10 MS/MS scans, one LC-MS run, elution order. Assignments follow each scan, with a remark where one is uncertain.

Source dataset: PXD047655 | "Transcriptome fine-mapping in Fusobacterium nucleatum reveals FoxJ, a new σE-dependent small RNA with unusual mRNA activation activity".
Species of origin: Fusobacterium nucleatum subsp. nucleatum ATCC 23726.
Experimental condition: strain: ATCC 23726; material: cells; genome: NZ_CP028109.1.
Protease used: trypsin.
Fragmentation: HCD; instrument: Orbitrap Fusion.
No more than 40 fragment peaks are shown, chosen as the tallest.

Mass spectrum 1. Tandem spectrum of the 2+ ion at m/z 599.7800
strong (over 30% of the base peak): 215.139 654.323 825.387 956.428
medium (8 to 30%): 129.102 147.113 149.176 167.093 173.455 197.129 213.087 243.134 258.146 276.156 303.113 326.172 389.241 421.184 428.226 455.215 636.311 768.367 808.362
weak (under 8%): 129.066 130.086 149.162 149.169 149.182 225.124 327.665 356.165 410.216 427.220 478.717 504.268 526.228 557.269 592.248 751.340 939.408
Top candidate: EIMGNPEH(cam)SK 0.75
Measured neutral mass: 1197.545 Da
Ions assigned: 129.10 -> y1-H2O | 130.09 -> y1-NH3 | 147.11 -> y1 | 215.14 -> a2 | 225.12 -> b2-H2O | 243.13 -> b2 | 303.11 -> internal MGN | 327.67 -> y5^2+ | 356.17 -> b3-H2O | 410.22 -> y3-H2O | 421.18 -> internal PEH(cam) | 428.23 -> y3 | 478.72 -> y8^2+ | 557.27 -> y4 | 636.31 -> y5-H2O | 654.32 -> y5 | 751.34 -> y6-NH3 | 768.37 -> y6 | 808.36 -> y7-NH3 | 825.39 -> y7 | 939.41 -> y8-NH3 | 956.43 -> y8

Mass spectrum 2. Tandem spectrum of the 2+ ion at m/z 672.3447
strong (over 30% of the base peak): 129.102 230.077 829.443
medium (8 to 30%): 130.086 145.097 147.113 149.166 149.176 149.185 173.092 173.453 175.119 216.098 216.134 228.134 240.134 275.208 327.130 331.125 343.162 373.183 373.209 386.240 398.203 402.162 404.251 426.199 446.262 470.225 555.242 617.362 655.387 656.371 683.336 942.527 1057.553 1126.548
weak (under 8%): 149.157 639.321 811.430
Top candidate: ATNDLPDNVEKK 0.99
Precursor error: +1.5 ppm
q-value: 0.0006
Measured neutral mass: 1342.675 Da
Ions assigned: 129.10 -> y1-H2O | 130.09 -> y1-NH3 | 145.10 -> a2 | 147.11 -> y1 | 173.09 -> b2 | 216.10 -> internal TN | 230.08 -> internal ND | 275.21 -> y2 | 327.13 -> internal PDN | 331.13 -> internal TND | 343.16 -> internal NDL | 386.24 -> y3-H2O | 402.16 -> b4 | 404.25 -> y3 | 426.20 -> internal PDNV | 555.24 -> internal PDNVE | 617.36 -> y5 | 683.34 -> internal PDNVEK | 811.43 -> y7-H2O | 829.44 -> y7 | 942.53 -> y8 | 1057.55 -> y9

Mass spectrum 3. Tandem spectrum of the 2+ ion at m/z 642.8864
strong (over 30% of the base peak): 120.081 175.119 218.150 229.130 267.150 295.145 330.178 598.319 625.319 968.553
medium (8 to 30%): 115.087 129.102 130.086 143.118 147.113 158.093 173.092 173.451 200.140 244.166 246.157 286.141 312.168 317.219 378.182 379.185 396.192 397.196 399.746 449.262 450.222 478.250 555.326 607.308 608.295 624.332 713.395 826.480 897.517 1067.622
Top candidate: LGGNK(me)ATGIAAVAK 0.80
Measured neutral mass: 1283.758 Da
Ions assigned: 129.10 -> y1-H2O | 130.09 -> y1-NH3 | 143.12 -> a2 | 147.11 -> y1 | 200.14 -> a3 | 218.15 -> y2 | 317.22 -> y3 | 449.26 -> b10^2+ | 555.33 -> b6 | 713.40 -> b8 | 826.48 -> b9 | 897.52 -> b10 | 968.55 -> b11 | 1067.62 -> b12

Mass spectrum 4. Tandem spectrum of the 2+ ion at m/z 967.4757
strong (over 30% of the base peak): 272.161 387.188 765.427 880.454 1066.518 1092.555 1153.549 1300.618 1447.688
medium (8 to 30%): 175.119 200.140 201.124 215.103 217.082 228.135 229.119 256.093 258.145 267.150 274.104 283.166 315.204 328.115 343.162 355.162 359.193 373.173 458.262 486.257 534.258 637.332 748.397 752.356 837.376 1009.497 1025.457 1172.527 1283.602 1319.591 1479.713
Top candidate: VDTGLFFSGEN(deam)GYRIEK with an M+1 precursor 0.70
Measured neutral mass: 1932.937 Da (M+1 peak)
Ions assigned: 215.10 -> b2 | 217.08 -> internal DT | 256.09 -> internal DTG-H2O | 258.15 -> y2-H2O | 272.16 -> internal TGL | 274.10 -> internal DTG | 355.16 -> b4-H2O | 373.17 -> b4 | 387.19 -> internal DTGL | 458.26 -> a5 | 486.26 -> b5 | 748.40 -> y6-NH3 | 765.43 -> y6 | 880.45 -> y7 | 1009.50 -> y8 | 1066.52 -> y9 | 1153.55 -> y10 | 1283.60 -> y11-NH3 | 1300.62 -> y11 | 1447.69 -> y12

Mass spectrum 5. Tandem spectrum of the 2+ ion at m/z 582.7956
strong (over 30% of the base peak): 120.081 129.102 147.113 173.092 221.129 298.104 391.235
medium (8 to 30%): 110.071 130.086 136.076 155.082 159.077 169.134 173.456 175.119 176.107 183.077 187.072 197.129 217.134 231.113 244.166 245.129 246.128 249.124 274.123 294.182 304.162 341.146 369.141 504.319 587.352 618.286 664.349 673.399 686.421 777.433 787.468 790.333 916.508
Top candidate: EADALC(cam)LPFK with an M+1 precursor 0.99
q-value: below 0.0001
Measured neutral mass: 1163.577 Da (M+1 peak)
Ions assigned: 120.08 -> imm(F) | 129.10 -> y1-H2O | 130.09 -> y1-NH3 | 147.11 -> y1 | 159.08 -> internal AD-CO | 173.09 -> a2 | 183.08 -> b2-H2O | 187.07 -> internal AD | 217.13 -> internal PF-CO | 245.13 -> internal PF | 246.13 -> internal LC(cam)-CO | 274.12 -> internal LC(cam) | 294.18 -> y2 | 298.10 -> b3-H2O | 369.14 -> b4-H2O | 391.24 -> y3 | 504.32 -> y4 | 664.35 -> y5 | 777.43 -> y6

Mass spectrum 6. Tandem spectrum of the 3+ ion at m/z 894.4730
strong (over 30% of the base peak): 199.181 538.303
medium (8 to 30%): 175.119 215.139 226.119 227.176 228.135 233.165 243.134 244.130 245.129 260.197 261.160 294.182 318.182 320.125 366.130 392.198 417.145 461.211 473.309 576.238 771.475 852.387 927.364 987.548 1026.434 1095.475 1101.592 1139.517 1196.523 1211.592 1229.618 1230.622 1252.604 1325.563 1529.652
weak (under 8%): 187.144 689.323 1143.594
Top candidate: IIEEAMNSHQVLTLNTDNALNVIK with an M+1 precursor 0.90
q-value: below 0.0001
Measured neutral mass: 2680.397 Da (M+1 peak)
Ions assigned: 199.18 -> a2 | 227.18 -> b2 | 260.20 -> y2 | 473.31 -> y4 | 771.48 -> y7 | 987.55 -> y9 | 1101.59 -> y10 | 1252.60 -> b11

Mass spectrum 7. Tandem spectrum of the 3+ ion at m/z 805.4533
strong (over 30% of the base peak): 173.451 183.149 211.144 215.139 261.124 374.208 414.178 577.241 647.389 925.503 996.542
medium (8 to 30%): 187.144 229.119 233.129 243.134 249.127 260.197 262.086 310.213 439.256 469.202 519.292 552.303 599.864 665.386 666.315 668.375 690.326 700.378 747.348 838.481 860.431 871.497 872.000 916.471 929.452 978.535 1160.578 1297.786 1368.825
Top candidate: KYNLKPLVEIVATGTGGVDPLVM 0.90
Precursor error: +3.7 ppm
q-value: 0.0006
Measured neutral mass: 2413.338 Da
Ions assigned: 249.13 -> y2 | 519.29 -> b4 | 599.86 -> b10^2+ | 647.39 -> b5 | 871.50 -> b17^2+ | 872.00 -> b17^2+ isotope | 1297.79 -> b11 | 1368.83 -> b12

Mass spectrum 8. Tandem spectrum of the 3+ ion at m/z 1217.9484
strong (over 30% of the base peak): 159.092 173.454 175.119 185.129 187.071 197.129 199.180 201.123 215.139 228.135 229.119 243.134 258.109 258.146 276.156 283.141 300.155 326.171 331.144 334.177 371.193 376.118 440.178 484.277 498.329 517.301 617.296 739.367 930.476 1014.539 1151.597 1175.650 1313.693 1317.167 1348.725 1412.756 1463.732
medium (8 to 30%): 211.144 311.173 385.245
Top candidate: IAGELLEEYGASFVISGEVLGQRPMSQNSQALEK with an M+1 precursor 0.45; else IAGELLEEYGASFVISGEVLGQRPMSQN(deam)SQALEK 0.05
Measured neutral mass: 3650.823 Da (M+1 peak)
Ions assigned (top candidate): 185.13 -> b2 | 258.15 -> y2-H2O | 276.16 -> y2 | 371.19 -> b4 | 484.28 -> b5 | 1317.17 -> y25^2+

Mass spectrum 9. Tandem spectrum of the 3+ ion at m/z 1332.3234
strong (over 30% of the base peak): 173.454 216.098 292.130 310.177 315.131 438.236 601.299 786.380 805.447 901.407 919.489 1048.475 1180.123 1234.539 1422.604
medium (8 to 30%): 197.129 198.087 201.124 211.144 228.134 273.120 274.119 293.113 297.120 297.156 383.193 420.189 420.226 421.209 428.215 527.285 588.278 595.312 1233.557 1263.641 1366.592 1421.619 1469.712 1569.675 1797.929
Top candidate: ENALVVGTSNKTEIYLGYSTQFGDAAC(cam)ALNPIGDLYK with an M+2 precursor 0.25; else ENALVVGTSN(deam)KTEIYLGYSTQFGDAAC(cam)ALNPIGDLYK with an M+1 precursor 0.20; else ENALVVGTSNKTEIYLGYSTQ(deam)FGDAAC(cam)ALNPIGDLYK with an M+1 precursor 0.10
Measured neutral mass: 3993.948 Da (M+2 peak)
Ions assigned (top candidate): 216.10 -> a2 | 297.12 -> b3-H2O | 310.18 -> y2 | 315.13 -> b3 | 383.19 -> internal PIGD | 421.21 -> internal LGYS | 428.22 -> b4 | 527.29 -> b5 | 595.31 -> y5 | 805.45 -> y7 | 919.49 -> y8 | 1263.64 -> y11

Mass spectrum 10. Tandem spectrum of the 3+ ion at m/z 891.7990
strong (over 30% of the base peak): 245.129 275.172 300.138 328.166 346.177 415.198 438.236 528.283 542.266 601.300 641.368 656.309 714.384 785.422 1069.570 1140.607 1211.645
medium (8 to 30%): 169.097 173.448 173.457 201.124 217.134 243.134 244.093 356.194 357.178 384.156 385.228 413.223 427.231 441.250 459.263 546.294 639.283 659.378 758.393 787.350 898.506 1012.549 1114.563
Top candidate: ISPFTIPAM(ox)IENMAAGNIAIYYGAK with an M+1 precursor 0.50; else ISPFTIPAMIENM(ox)AAGNIAIYYGAK with an M+1 precursor 0.40
Measured neutral mass: 2672.375 Da (M+1 peak)
Ions assigned (top candidate): 169.10 -> internal PA | 201.12 -> b2 | 217.13 -> internal PF-CO | 243.13 -> internal IE | 244.09 -> internal EN | 245.13 -> internal PF | 275.17 -> y3 | 328.17 -> internal PFT-H2O | 346.18 -> internal PFT | 356.19 -> internal AGNI | 357.18 -> internal IEN | 384.16 -> internal YYG | 427.23 -> b4-H2O | 438.24 -> y4 | 459.26 -> internal PFTI | 528.28 -> b5-H2O | 546.29 -> b5 | 601.30 -> y5 | 641.37 -> b6-H2O | 659.38 -> b6 | 714.38 -> y6 | 785.42 -> y7 | 898.51 -> y8 | 1012.55 -> y9 | 1069.57 -> y10 | 1114.56 -> y21^2+ | 1140.61 -> y11 | 1211.65 -> y12